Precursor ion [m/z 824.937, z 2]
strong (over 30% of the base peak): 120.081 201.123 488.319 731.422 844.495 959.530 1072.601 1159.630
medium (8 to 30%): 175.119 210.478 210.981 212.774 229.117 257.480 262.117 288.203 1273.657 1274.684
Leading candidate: DIFNSLDLGWSLLR - high, 99%
Mods: none
Formula: C76H117N19O22
Share of listed intensity explained: 88%
Backbone bonds with an ion: 9 of 13
Protein: V-type proton ATPase subunit B (vatB, Q76NU1)
Organism: Dictyostelium discoideum
Order not shown by the fragments: D1-I2, F3-N4, G9-W10, S11-L12
Annotated peaks: 120.081 immonium F | 175.119 y1 | 201.123 a2 | 229.117 b2 | 262.117 int FN | 288.203 y2 | 488.319 y4 | 731.422 y6 | 844.495 y7 | 959.530 y8 | 1072.601 y9 | 1159.630 y10

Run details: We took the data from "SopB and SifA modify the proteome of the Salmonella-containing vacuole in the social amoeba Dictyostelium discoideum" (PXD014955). Species listed for the study: Dictyostelium discoideum and Salmonella enterica subsp. enterica serovar Typhimurium str. 14028S. Proteolysis: trypsin. Which instrument and fragmentation? Q Exactive and HCD.